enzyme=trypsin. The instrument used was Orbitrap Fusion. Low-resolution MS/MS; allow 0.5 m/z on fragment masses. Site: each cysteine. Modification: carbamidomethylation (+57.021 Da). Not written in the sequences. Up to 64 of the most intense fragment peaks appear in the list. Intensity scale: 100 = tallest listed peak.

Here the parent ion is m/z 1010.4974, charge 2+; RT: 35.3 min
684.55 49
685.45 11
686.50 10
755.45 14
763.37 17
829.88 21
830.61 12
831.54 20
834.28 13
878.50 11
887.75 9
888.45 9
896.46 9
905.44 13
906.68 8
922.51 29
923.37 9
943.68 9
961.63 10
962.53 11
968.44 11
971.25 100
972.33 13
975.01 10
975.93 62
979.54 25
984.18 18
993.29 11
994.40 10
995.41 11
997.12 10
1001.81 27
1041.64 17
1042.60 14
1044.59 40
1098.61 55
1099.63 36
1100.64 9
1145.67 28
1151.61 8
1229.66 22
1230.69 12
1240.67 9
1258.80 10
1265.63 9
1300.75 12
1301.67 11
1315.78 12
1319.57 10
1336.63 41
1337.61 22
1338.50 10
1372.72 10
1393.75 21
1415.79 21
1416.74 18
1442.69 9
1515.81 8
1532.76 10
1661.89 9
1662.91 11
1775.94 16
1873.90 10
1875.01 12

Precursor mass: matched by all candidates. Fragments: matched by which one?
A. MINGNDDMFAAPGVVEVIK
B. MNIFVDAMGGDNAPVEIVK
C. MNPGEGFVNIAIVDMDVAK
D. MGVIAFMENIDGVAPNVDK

B. Count of matched b and y ions: 7 for A, 18 for B, 3 for C and 2 for D.

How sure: 0.99
Ion assignments: 1098.61: y11, 684.55: y6, 1336.63: b13, 1099.63: y11 isotope, 922.51: b8, 1001.81: prec-H2O++, 979.54: b9, 1229.66: y12, 1337.61: b13 isotope, 1415.79: y14, 831.54: y16++, 1416.74: y14 isotope, 1041.64: y10, 763.37: a7, 1042.60: y10 isotope, 755.45: y7, 905.44: b8-NH3, 1230.69: y12 isotope, 1300.75: y13, 1875.01: b18 isotope, 1301.67: y13 isotope, 685.45: y6 isotope, 1662.91: y16 isotope, 962.53: b9-NH3, 1532.76: b15, 1873.90: b18, 1319.57: b13-NH3, 1661.89: y16, 923.37: b8 isotope, 1265.63: b12, 1515.81: b15-NH3, 1151.61: b11